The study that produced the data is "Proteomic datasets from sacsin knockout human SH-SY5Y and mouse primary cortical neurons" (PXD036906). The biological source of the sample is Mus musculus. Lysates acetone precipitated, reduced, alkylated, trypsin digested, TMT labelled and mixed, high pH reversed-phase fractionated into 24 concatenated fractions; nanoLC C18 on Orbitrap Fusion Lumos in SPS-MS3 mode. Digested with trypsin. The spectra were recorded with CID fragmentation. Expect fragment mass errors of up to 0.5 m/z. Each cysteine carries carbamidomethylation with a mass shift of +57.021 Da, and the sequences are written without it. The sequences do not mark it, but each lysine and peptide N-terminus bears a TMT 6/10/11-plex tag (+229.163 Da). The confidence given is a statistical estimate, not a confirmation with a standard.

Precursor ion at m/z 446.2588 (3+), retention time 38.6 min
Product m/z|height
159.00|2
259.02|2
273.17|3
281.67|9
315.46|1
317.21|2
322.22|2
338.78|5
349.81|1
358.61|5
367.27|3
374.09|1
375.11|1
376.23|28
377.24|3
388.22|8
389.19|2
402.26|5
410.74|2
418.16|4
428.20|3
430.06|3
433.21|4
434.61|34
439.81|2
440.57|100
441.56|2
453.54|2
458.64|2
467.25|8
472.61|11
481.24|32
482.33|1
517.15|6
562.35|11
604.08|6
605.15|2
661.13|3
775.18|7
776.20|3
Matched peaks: 481.24 (b7++), 376.23 (y1), 472.61 (b7-H2O++ or b7-NH3++), 562.35 (y2), 281.67 (y2++), 388.22 (b6++), 775.18 (b6), 517.15 (b3), 604.08 (b4), 338.78 (y3++), 418.16 (b2), 367.27 (y4++), 377.24 (y1 isotope), 776.20 (b6 isotope), 661.13 (b5), 159.00 (imm. W), 410.74 (y5++), 322.22 (b5-H2O++), 605.15 (b4 isotope)
Best match: TSVSGNWK
Estimated probability: 0.99
Chemical formula: C54[13C]8H99N13[15N]2O17
Calculated monoisotopic mass: 1335.7552 Da
Error: -0.5 ppm
Backbone bonds with an ion: 6 of 7
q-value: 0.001
Protein match: Synapsin-1 (Syn1, O88935)
Location: 329-336
Protein's organism: Mus musculus
Residues the ladder does not order: T1-S2